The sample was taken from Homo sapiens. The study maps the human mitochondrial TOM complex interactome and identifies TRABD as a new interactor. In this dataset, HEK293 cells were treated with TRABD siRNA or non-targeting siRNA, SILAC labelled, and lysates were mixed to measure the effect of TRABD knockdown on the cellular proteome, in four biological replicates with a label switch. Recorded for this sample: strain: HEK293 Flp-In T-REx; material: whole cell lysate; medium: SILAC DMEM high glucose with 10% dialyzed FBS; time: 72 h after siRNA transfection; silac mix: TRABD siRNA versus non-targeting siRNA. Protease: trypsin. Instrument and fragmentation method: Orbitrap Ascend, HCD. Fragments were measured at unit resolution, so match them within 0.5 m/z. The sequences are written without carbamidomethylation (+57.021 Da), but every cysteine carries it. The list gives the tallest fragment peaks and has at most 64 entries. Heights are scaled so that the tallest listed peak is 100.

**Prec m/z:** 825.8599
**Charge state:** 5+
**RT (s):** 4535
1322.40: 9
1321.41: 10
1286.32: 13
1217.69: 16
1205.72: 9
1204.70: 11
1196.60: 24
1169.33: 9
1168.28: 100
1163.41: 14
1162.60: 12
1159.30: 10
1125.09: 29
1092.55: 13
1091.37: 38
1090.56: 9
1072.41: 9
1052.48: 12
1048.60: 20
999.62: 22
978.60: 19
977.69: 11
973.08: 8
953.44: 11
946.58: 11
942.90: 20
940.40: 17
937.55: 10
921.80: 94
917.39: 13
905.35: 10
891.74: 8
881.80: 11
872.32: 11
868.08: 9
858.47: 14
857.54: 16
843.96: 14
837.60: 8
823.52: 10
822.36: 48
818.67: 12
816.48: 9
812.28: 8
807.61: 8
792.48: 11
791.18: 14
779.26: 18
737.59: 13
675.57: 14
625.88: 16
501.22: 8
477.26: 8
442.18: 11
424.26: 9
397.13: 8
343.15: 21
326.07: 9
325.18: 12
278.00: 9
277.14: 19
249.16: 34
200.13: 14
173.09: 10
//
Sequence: QVDVPTLTGAFGILAAHVPTLQVLR(+10)PGLVVVHAEDGTTSK(+8), probability 99%
PTMs: a heavy SILAC label on R25 and a heavy SILAC label on K40; Formula: C173[13C]12H304N44[15N]6O55; Calculated monoisotopic mass: 4124.2753 Da; Precursor error: -2.9 ppm; Bonds covered: 16 of 39; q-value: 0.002; Protein match: ATP synthase F(1) complex subunit delta, mitochondrial (ATP5F1D, P30049); Protein's organism: Homo sapiens; Order not shown by the fragments: Q1-V4, T6-L7, A10-L14, P19-G27, A33-D35, G36-K40
Peak labels:
501.22 → y5
816.48 → y8
953.44 → y9
477.26 → y9 2+
1052.48 → y10
625.88 → y12 2+
1168.28 → y22 2+
779.26 → y22 3+
1217.69 → y23 2+
812.28 → y23 3+
1286.32 → y24 2+
881.80 → y25 3+
905.35 → y26 3+
1072.41 → y31 3+
1091.37 → y32 3+
1125.09 → y33 3+
1196.60 → y35 3+
442.18 → b4
921.80 → b27 3+
424.26 → b4-H2O
200.13 → a2
325.18 → b3-H2O or y3-H2O
343.15 → y3 or b3
822.36 → precursor-H2O 5+